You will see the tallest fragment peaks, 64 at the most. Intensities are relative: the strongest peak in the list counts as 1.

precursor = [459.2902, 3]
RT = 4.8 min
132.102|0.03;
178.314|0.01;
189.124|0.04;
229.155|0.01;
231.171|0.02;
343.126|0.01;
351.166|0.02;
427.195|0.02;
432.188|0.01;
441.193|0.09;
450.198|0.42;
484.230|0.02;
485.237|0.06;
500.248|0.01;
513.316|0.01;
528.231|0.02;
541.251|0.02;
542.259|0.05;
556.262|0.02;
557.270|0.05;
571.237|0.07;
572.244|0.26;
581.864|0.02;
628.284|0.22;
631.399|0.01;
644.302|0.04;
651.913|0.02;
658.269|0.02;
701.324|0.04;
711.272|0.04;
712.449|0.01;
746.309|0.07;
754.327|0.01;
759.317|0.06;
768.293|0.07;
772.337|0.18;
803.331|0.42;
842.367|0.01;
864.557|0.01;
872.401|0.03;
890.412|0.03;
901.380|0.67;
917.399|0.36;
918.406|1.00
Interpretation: GNPKVKAHGKKVL - 90%
Modifications: none | Theoretical neutral mass: 1374.8460 Da | Bonds covered: 5 of 12 | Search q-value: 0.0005
Assignments:
132.10 y1
231.17 y2
651.91 z12 2+
581.86 c11 2+
864.56 z8
631.40 c12 2+
513.32 c5
712.45 c7

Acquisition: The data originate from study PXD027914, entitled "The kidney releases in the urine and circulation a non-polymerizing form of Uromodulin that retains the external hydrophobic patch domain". The biological material was derived from Homo sapiens. Recorded for this sample: method: Orbitrap Fusion Lumos, chymotrypsin digest, EThcD. Digested with chymotrypsin. Dissociation method: EThcD.